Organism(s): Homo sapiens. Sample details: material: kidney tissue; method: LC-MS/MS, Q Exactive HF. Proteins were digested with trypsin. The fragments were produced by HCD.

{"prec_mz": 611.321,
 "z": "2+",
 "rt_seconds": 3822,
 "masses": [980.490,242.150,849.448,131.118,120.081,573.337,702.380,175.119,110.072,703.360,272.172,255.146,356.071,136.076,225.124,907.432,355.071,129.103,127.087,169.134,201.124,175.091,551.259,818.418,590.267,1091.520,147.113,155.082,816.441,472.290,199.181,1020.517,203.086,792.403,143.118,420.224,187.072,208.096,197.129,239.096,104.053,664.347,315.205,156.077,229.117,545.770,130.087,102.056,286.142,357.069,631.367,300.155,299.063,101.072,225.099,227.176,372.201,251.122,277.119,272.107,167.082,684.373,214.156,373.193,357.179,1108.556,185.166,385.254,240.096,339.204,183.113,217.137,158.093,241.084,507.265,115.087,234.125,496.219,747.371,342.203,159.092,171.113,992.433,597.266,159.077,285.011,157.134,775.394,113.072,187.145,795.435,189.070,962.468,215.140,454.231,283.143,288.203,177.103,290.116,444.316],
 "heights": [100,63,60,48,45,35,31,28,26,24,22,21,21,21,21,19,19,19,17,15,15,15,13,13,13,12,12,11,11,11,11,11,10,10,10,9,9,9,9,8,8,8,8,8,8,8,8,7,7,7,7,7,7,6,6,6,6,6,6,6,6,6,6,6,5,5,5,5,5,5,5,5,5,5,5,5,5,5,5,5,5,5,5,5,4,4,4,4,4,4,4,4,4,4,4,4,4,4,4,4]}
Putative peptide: LQMFETSLPR (high)
Modified residues: none; Elemental formula: C54H88N14O16S; Bonds covered: 9 of 9; From protein: Ral GTPase-activating protein subunit alpha-2 (RALGAPA2, Q2PPJ7); Protein positions: 1218-1227; Taxon: Homo sapiens; Observed mass: 1220.627 Da
Peak labels: y(8) at 980.490; b(2) at 242.150; y(7) at 849.448; Imm-F at 120.081; y(5) at 573.337; y(6) at 702.380; y(1) at 175.119; y(2) at 272.172; y(2)-NH3 at 255.146; b(2)-NH3 at 225.124; internal-SL at 201.124; y(9)-NH3 at 1091.520; y(4) at 472.290; Imm-M at 104.053; y(9)-H2O(2+) at 545.770; Imm-E at 102.056; Imm-Q at 101.072; internal-FE at 277.119; y(6)-H2O at 684.373; a(2) at 214.156; b(3) at 373.193; y(9) at 1108.556; y(3) at 385.254; internal-SL-H2O at 183.113; y(1)-NH3 at 158.093